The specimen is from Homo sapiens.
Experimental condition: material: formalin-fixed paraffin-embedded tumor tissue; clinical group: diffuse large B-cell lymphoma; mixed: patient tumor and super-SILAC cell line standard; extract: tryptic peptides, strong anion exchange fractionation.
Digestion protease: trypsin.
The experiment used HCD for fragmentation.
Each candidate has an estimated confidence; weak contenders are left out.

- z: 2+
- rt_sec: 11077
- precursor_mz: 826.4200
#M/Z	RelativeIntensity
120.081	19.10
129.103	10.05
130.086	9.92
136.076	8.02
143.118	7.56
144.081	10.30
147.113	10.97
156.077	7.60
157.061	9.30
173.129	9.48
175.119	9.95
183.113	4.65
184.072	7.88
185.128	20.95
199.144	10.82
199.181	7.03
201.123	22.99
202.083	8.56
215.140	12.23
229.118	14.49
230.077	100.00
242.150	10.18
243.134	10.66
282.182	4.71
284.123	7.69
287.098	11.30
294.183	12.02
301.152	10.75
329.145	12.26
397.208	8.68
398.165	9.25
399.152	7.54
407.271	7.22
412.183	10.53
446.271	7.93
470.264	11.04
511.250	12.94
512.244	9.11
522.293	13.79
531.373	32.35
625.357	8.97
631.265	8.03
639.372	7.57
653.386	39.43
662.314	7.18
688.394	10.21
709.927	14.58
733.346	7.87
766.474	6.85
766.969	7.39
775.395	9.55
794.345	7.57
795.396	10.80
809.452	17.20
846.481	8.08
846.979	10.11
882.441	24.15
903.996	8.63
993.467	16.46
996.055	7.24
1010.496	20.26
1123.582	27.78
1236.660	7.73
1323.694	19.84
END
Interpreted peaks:
* 230.077 = b2
* 1123.582 = y9
* 882.441 = y7
* 201.123 = internal SL
* 1010.496 = y8
* 1323.694 = y11
* 120.081 = imm(F)
* 993.467 = y8-NH3
* 229.118 = internal ID
* 522.293 = y4
* 511.250 = b5-H2O
* 329.145 = b3
* 294.183 = y2
* 147.113 = y1
* 795.396 = y6
* 301.152 = a3
* 242.150 = internal LQ
* 129.103 = y1-H2O
* 130.086 = y1-NH3
* 173.129 = internal SL-CO
* 398.165 = b4-H2O
* 202.083 = a2
* 1236.660 = y10
* 399.152 = b4-NH3
* 407.271 = y3
* 183.113 = internal SL-H2O
Best candidate: NN(+0.98)VSLLQSC(+57.02)IDLFK - medium, 70%; N(+0.98)NVSLLQSC(+57.02)IDLFK - very low, 30%
These differ only in where the modification sits.
Source protein: Sorting nexin-5 (SNX5, Q9Y5X3)